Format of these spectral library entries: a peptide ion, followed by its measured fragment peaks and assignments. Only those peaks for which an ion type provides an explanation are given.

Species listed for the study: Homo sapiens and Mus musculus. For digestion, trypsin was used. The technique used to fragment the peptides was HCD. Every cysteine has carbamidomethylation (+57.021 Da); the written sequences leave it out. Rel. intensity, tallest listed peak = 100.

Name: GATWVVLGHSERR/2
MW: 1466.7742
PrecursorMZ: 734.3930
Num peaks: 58
110.071 6 imm H
112.087 9 imm R-NH3
129.066 3 b2
157.109 5 y1-H2O
159.091 33 imm W
175.119 58 y1
230.113 11 b3
260.140 3 internal-TW-CO
286.155 4 internal-WV
288.134 6 internal-TW
313.208 5 y2-H2O
314.194 4 y2-NH3
331.220 36 y2
371.187 3 y6++
388.198 11 a4
398.182 16 b4-H2O
416.192 14 b4
427.735 8 y7++
468.755 4 y8-NH3++
477.264 11 y8++
487.266 11 a5
497.248 10 b5-H2O
515.262 20 b5
518.289 4 y9-NH3++
526.804 9 y9++
530.266 5 y4-NH3
547.297 5 y4
596.316 7 b6-H2O
611.329 7 y10-NH3++
614.327 11 b6
619.841 17 y10++
661.354 3 y11-H2O++
661.858 5 y11-NH3++
667.323 8 y5-NH3
670.366 15 y11++
684.355 8 y5
724.350 36 y6-NH3
725.388 60 precursor-H2O++
725.882 100 precursor-NH3++
727.405 3 b7
741.374 26 y6
784.426 3 b8
837.432 31 y7-NH3
854.462 22 y7
893.500 8 a9
921.497 7 b9
935.516 3 y8-H2O
936.500 40 y8-NH3
953.527 30 y8
1008.532 6 b10
1035.567 20 y9-NH3
1052.595 15 y9
1119.557 6 b11-H2O
1137.566 23 b11
1221.660 5 y10-NH3
1238.688 4 y10
1265.675 5 a12
1293.667 34 b12
Conf.: 0.99

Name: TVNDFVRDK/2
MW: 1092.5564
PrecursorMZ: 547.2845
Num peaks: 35
120.080 8 imm F
129.102 13 y1-H2O
130.086 5 y1-NH3
147.113 6 y1
173.128 100 a2
186.123 1 internal-VN-CO
201.123 26 b2
202.083 1 internal-ND-CO
214.119 1 internal-VN
230.077 3 internal-ND
262.141 2 y2
315.165 3 b3
332.692 2 y5++
390.206 1 y6++
418.242 5 y3
430.193 3 b4
438.713 3 y7-NH3++
447.227 16 y7++
488.247 1 y8-NH3++
496.759 7 y8++
517.310 6 y4
538.282 2 precursor-H2O++
538.771 4 precursor-NH3++
646.365 1 y5-H2O
664.377 19 y5
761.393 2 y6-H2O
762.382 2 y6-NH3
779.404 18 y6
832.424 1 b7
875.443 4 y7-H2O
876.419 13 y7-NH3
893.447 99 y7
947.451 3 b8
975.496 1 y8-NH3
992.509 3 y8
Conf.: 0.99

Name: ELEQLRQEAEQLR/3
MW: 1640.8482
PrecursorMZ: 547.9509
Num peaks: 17
175.119 31 y1
215.139 54 a2
225.124 15 b2-H2O
242.149 13 internal-QL
243.135 12 b2
416.265 13 y3
515.269 34 y8++
545.305 25 y4
571.817 55 y9++
616.338 18 y5
626.839 16 y10-H2O++
627.336 18 y10-NH3++
635.835 54 y10++
691.369 22 y11-H2O++
691.849 18 y11-NH3++
700.367 100 y11++
756.899 15 y12++
Conf.: 0.90

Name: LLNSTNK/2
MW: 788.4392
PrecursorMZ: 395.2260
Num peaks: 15
129.103 24 y1-H2O
130.086 10 y1-NH3
147.113 13 y1
199.181 95 a2
202.082 13 internal-NS
227.176 19 b2
228.134 7 internal-LN
244.131 8 y2-NH3
261.156 22 y2
362.204 21 y3
449.235 17 y4
545.272 8 y5-H2O
546.252 25 y5-NH3
563.277 100 y5
676.362 58 y6
Conf.: 0.99